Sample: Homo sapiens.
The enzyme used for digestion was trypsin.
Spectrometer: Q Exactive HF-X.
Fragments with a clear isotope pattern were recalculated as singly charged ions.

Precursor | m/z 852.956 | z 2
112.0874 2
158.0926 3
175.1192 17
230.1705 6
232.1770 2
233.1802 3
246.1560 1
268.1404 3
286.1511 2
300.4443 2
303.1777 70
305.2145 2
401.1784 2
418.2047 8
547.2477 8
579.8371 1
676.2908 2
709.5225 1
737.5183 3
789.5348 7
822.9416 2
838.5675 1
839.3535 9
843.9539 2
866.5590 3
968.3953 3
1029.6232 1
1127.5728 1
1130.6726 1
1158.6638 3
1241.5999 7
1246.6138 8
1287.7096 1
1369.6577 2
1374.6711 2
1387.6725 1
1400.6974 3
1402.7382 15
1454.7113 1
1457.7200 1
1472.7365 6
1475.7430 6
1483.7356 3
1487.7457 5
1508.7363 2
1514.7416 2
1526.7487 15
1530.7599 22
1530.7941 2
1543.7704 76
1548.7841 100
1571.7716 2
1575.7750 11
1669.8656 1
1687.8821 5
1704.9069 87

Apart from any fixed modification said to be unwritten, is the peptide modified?
Yes, the following: a TMTpro tag on the N-terminus and a TMTpro tag on K1.

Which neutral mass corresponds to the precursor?
1703.897 Da, where the mass equals 2 times (m/z − 1.00728).

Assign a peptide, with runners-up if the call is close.
[TMTpro]-K[TMTpro]EYEEDGAR
Confidence: 99%
Could also be: -

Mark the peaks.
112.0874 immonium R-NH3, 158.0926 y1-NH3, 175.1192 y1, 246.1560 y2, 286.1511 y3-NH3, 303.1777 y3, 305.2145 intact tag, 401.1784 y4-NH3, 418.2047 y4, 547.2477 y5, 579.8371 b4 2+, 676.2908 y6, 709.5225 a1, 737.5183 b1, 838.5675 a2, 839.3535 y7, 843.9539 parent-H2O 2+, 866.5590 b2, 968.3953 y8, 1029.6232 b3, 1130.6726 a4, 1158.6638 b4, 1287.7096 b5, 1402.7382 b6, 1530.7941 b8, 1704.9069 parent